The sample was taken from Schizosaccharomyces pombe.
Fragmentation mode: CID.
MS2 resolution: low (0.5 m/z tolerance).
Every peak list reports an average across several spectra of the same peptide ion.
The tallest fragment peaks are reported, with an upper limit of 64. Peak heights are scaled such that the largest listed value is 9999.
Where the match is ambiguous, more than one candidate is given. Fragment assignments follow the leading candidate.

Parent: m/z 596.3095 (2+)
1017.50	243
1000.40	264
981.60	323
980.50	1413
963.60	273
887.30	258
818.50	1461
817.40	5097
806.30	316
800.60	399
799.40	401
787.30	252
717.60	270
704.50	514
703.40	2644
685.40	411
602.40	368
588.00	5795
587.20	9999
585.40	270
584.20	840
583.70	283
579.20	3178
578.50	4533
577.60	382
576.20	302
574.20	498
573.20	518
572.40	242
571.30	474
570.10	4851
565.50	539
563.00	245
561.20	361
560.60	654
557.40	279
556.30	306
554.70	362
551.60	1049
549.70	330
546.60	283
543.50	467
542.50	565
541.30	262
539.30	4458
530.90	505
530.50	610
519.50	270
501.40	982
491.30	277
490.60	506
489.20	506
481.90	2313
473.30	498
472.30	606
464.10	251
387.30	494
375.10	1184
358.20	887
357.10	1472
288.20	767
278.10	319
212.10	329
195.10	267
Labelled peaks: 195.10 -> b2-NH3, 212.10 -> b2, 288.20 -> y2, 357.10 -> b3-H2O, 375.10 -> b3, 387.30 -> y3, 472.30 -> b4-NH3, 481.90 -> y8-H2O^2, 489.20 -> b4, 501.40 -> y4, 539.30 -> y9^2, 573.20 -> b5-NH3, 587.20 -> precursor-H2O^2, 602.40 -> y5, 685.40 -> y6-H2O, 703.40 -> y6, 704.50 -> y6 iso1, 787.30 -> b7-H2O, 799.40 -> y7-H2O, 817.40 -> y7, 818.50 -> y7 iso1, 887.30 -> b8-NH3, 980.50 -> y8, 981.60 -> y8 iso1, 1000.40 -> b9-NH3, 1017.50 -> b9
Top hit: NPYNTTNVLR, 99%
Modifications: none | Share of listed intensity explained: 53% | Bonds covered: 9 of 9 | From protein: ARS-binding protein 1 (abp1, P49777) | Position in protein: 354-363